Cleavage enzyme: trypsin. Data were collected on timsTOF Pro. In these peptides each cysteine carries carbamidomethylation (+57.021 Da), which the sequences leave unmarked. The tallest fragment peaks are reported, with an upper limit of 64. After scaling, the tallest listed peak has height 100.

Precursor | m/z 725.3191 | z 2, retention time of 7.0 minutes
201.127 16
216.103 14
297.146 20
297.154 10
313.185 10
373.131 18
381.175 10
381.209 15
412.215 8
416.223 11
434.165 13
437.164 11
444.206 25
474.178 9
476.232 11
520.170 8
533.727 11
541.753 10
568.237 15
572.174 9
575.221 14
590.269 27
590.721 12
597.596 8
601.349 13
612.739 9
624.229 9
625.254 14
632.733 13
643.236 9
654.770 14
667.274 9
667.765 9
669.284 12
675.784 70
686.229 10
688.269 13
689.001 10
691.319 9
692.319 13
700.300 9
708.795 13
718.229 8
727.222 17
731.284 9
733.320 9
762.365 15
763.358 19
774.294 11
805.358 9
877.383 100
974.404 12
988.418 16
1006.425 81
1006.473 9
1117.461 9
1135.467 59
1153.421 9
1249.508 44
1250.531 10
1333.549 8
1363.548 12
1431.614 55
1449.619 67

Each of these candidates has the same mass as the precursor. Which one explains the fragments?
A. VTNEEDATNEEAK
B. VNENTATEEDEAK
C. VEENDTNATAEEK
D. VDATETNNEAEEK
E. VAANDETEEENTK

Which one? A, VTNEEDATNEEAK. How many b and y ions does each candidate match? 14 for A, 2 for B, 5 for C, 3 for D and 1 for E.

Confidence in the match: confident
Peak assignments:
- y(8), 877.383
- y(9), 1006.425
- y(12)++, 675.784
- prec, 1449.619
- y(10), 1135.467
- y(11), 1249.508
- y(5), 590.269
- b(4), 444.206
- NEE internal, 373.131
- y(9)-H2O, 988.418
- y(7), 762.365
- y(10)++, 568.237
- y(11)++, 625.254
- b(6), 688.269
- b(9), 974.404
- y(4), 476.232
- b(3)-H2O, 297.154
- y(10)-H2O, 1117.461
- y(12)-NH3++, 667.274
- TNEE internal, 474.178
- y(6), 691.319